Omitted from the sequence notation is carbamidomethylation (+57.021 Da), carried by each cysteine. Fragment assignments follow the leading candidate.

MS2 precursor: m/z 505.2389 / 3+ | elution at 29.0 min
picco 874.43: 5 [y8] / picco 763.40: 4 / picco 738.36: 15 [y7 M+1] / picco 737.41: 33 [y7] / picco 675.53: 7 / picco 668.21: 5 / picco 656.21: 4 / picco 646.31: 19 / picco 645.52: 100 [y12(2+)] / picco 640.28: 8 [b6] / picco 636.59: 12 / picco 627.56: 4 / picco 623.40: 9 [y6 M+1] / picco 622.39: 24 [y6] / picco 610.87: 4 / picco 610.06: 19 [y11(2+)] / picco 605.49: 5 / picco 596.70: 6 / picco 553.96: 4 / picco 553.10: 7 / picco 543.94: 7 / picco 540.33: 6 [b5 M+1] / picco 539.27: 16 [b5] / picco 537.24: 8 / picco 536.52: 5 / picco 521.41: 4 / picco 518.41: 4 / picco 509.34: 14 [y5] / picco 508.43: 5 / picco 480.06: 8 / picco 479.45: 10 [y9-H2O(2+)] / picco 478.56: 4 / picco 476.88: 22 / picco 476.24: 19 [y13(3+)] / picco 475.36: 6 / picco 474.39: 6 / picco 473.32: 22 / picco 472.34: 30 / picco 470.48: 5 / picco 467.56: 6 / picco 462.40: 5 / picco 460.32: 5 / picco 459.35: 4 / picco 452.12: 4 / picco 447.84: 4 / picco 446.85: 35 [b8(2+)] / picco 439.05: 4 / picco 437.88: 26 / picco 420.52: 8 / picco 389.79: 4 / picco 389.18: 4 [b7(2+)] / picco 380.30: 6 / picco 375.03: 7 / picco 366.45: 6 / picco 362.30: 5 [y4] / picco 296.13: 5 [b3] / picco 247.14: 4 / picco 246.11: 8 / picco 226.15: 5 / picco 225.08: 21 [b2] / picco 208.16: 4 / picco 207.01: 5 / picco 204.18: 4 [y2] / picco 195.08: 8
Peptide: SHANETHDIFGTGK
How sure: 99%
Other candidates: none
Intensity explained: 51%
Backbone bonds with an ion: 10 of 13
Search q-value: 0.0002
Observed mass: 1512.695 Da

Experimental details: The sample was sourced from Trypanosoma cruzi Dm28c. Recorded for this sample: strain: Dm28c; genotype: wild type. Protein digestion was performed with trypsin. Spectrometer: LTQ Orbitrap XL ETD. Fragment masses are of low resolution, good to about 0.5 m/z.